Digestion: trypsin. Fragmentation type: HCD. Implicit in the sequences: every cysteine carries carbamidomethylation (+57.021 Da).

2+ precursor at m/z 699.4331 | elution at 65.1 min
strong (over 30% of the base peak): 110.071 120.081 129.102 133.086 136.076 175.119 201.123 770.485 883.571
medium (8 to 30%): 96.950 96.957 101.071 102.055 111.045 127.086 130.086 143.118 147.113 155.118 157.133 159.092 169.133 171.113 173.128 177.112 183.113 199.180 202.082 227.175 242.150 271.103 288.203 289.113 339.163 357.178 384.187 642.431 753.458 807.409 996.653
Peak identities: 175.119 (y1 +R), 288.203 (y2 +L), 642.431 (y6), 770.485 (y7 +Q), 883.571 (y8 +I), 996.653 (y9 +L), 201.123 (b2 +LS), 753.458 (y7-NH3), 183.113 (b2-H2O), 384.187 (b4-H2O), 173.128 (a2), 242.150 (int(AVA)), 271.103 (int(SNS-H2O)), 289.113 (int(SNS)), 101.071 (imm(Q))
Putative peptide: LSNSLIQAVALLR (high)
PTMs: none
Molecular formula: C62H112N18O18
Theoretical neutral mass: 1396.8402 Da
Explained intensity: 38%
Cleavages seen: 7 of 12
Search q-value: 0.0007
Order taken from the database: L1-S2, N3-S4, A8-L11